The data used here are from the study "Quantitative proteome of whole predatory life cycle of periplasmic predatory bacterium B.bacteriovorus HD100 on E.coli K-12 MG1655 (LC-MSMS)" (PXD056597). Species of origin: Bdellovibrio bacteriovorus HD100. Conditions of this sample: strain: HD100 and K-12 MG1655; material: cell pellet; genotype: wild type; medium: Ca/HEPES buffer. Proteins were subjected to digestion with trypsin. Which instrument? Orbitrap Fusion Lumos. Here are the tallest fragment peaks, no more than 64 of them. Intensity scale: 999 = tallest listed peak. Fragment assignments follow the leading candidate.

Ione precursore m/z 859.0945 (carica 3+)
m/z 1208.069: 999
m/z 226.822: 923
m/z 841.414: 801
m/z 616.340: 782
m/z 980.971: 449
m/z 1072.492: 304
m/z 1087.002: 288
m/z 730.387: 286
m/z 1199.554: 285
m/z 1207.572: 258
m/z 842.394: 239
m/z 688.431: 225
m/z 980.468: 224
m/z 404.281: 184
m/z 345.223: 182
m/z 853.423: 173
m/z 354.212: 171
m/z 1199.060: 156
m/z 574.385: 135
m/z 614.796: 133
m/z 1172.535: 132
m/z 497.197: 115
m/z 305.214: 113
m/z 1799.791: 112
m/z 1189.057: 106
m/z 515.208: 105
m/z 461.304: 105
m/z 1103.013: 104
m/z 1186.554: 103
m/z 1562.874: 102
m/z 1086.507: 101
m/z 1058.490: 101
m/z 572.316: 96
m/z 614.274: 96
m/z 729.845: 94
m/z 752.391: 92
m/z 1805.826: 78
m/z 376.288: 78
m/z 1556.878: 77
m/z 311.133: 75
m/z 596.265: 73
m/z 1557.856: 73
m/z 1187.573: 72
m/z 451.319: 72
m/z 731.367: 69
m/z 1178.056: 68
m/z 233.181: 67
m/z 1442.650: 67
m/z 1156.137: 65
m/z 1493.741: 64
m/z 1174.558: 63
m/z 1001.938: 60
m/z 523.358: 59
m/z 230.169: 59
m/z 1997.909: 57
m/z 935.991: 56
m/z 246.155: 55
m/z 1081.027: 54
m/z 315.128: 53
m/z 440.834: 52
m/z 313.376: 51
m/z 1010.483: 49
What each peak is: cleaved tag at 305.21, y3-NH3 at 354.21, a1 at 376.29, b1 at 404.28, b2 at 461.30, b3 at 574.39, y11 2+ at 614.80, y6 at 616.34, b4 at 688.43, y13 2+ at 729.85, y7 at 731.37, b10 2+ at 752.39, y8-H2O at 842.39, prec-NH3 3+ at 853.42, b14 2+ at 980.47, b14 2+ iso1 at 980.97, y10 at 1072.49, y19 2+ at 1086.51, b17 2+ at 1103.01
What it could be:
1. (+304.21)-VGLNWNETERPDEDGSTPVR | 99%
Modified residues: a TMTpro tag on the N-terminus
Elemental formula: C103[13C]7H172N30[15N]2O39
Mass error: -0.7 ppm
Explained intensity: 36%
Cleavages seen: 10 of 19
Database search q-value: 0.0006
Protein match: Pyroglutamyl-peptidase I (pcp, Q6MPH5)
Protein positions: 84-103
Organism: Bdellovibrio bacteriovorus
Order not shown by the fragments: W5-E7, T8-E9, P11-E13, G15-T17, P18-R20